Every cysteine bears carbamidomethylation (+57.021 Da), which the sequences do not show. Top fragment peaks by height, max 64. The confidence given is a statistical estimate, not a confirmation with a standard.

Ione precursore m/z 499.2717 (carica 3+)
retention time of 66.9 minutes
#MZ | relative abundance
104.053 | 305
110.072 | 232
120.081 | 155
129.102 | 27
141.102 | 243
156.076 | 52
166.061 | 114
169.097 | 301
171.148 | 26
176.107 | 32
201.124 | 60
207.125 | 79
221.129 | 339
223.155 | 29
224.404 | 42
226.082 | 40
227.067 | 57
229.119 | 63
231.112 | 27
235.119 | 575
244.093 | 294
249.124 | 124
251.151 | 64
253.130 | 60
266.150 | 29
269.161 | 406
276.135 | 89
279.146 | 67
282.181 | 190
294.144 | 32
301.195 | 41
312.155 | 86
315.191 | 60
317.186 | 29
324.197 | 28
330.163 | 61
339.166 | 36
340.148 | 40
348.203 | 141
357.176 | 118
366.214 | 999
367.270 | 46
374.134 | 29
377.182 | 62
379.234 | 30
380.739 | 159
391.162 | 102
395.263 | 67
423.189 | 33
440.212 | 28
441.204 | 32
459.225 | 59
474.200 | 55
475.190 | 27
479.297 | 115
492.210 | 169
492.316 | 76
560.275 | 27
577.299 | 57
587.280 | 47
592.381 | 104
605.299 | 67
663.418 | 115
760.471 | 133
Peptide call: TFQDLMPAILPHL (very high)
Calculated monoisotopic mass: 1494.7905 Da; Precursor error: +1.9 ppm; Share of listed intensity explained: 83%; Bond coverage: 10 of 12; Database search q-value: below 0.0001; From protein: TerD family protein (OGH68_08500, A0ABY6I3G1); Protein positions: 180-192; Organism: Streptomyces peucetius; Neutral mass: 1494.793 Da
Peak identities: 269.161 y(2), 366.214 y(3), 479.297 y(4), 592.381 y(5), 663.418 y(6), 760.471 y(7), 380.739 y(7)^2, 249.124 b(2), 377.182 b(3), 492.210 b(4), 605.299 b(5), 251.151 y(2)-H2O, 348.203 y(3)-H2O, 231.112 b(2)-H2O, 474.200 b(4)-H2O, 587.280 b(5)-H2O, 221.129 a(2), 577.299 a(5), 141.102 int. PA-CO, 169.097 int. PA, 201.124 int. DL-CO, 207.125 int. PH-CO, 229.119 int. DL, 235.119 int. PH, 244.093 int. QD, 276.135 int. FQ, 282.181 int. PAI, 357.176 int. QDL, 391.162 int. FQD, 395.263 int. PAIL, 492.316 int. PAILP, 104.053 M immonium, 110.072 H immonium, 120.081 F immonium

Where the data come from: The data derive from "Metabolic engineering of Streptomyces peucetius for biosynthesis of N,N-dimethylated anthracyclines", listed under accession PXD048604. Sample organism: Streptomyces peucetius subsp. caesius. Cleavage enzyme: trypsin. Measured on Q Exactive HF (HCD).